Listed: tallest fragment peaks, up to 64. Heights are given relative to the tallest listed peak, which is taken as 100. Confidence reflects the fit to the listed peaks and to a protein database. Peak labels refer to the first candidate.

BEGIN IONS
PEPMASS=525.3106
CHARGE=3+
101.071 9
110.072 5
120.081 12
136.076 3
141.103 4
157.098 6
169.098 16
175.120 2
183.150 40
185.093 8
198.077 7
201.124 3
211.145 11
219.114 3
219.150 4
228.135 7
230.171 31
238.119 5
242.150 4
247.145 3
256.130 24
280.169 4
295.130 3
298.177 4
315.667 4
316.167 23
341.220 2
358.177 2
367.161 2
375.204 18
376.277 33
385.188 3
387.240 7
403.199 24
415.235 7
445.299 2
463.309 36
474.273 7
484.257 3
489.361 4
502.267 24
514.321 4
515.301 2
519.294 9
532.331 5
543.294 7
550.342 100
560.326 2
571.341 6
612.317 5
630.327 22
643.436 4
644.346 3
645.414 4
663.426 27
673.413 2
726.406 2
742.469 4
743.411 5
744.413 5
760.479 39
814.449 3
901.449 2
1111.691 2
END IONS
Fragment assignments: 101.071 = immonium Q, 120.081 = immonium F, 141.103 = internal PA-CO, 157.098 = a2, 169.098 = internal PA, 183.150 = internal PL-CO, 185.093 = b2, 201.124 = internal LS, 211.145 = internal PL, 219.114 = internal AF, 219.150 = internal FV-CO, 228.135 = a3, 230.171 = intact tag, 238.119 = b3-H2O, 242.150 = internal QL, 247.145 = internal FV, 256.130 = b3, 280.169 = internal PLS-H2O, 298.177 = internal PLS, 316.167 = internal PAF, 341.220 = internal VQL, 375.204 = a4, 376.277 = y1, 385.188 = b4-H2O, 403.199 = b4, 415.235 = internal PAFV, 445.299 = y2-H2O, 463.309 = y2, 474.273 = a5, 484.257 = b5-H2O, 502.267 = b5, 532.331 = y3-H2O, 543.294 = internal PAFVQ, 550.342 = y3, 612.317 = b6-H2O, 630.327 = b6, 645.414 = y4-H2O, 663.426 = y4, 742.469 = y5-H2O, 743.411 = b7, 760.479 = y5, 814.449 = b8
Leading candidate: SPAFVQLAPLSSK[TMT6plex]
How sure: 0.99
Mods: a TMT 6/10/11-plex tag on K13
Formula: C70[13C]4H121N16[15N]O20
Monoisotopic mass: 1572.9078 Da
Error: +1.4 ppm
Share of listed intensity explained: 88%
Cleavages seen: 11 of 12
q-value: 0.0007
Protein match: Host cell factor 1 (HCFC1, P51610)
Protein's organism: Homo sapiens
Measured neutral mass: 1572.910 Da
Order not shown by the fragments: S1-P2

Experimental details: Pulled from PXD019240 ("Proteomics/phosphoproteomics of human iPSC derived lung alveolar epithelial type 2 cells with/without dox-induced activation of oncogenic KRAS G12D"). The sample comes from Homo sapiens. Conditions of this sample: strain: iPSC line with NKX2-1 GFP and SFTPC tdTomato reporters; material: iPSC-derived alveolar epithelial type 2 cells; genotype: doxycycline-inducible KRAS G12D in AAVS1; extract: whole proteome; tmt mix: doxycycline vs vehicle. Digestion enzyme: trypsin. Run on Q Exactive HF-X. Peaks come from MaxQuant's processed lists, in which most multiply charged fragments are given as 1+.